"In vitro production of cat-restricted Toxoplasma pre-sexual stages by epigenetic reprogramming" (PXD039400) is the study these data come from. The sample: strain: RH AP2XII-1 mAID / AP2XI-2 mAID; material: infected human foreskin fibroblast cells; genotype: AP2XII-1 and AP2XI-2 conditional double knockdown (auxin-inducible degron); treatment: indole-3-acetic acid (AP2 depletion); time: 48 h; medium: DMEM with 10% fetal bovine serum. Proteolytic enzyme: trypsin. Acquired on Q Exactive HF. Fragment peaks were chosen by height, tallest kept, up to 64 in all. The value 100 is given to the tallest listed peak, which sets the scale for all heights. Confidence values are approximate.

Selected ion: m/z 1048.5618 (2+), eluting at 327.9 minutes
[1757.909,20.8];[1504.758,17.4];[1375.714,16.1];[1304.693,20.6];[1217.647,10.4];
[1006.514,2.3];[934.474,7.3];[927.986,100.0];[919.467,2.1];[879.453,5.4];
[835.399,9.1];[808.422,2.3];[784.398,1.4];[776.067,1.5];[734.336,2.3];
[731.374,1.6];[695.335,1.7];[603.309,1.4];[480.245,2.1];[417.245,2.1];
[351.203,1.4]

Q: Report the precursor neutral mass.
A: The m/z less the proton mass (1.00728), all multiplied by 2, is 2095.109 Da.

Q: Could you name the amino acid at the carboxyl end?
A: Residue: arginine (R).

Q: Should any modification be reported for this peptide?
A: No modifications to list.

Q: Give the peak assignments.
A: 927.986 y18 2+; 1757.909 y17; 1304.693 y12; 1504.758 y14; 1375.714 y13; 1217.647 y11; 835.399 y7; 934.474 y8; 879.453 b9; 734.336 y6; 480.245 internal-PPGVE; 919.467 b10-NH3; 417.245 y3; 603.309 y5; 351.203 internal-PPGV

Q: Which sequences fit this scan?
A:
1. QLPPGVEASGILVTMADELR, probability 99%

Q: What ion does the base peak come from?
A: The identity of the m/z 927.986 peak is y18 2+: the last 18 residues (PPGVEASGILVTMADELR), charge 2+.

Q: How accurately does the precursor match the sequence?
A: The error is +5.1 ppm, given a calculated m/z of 1048.5564.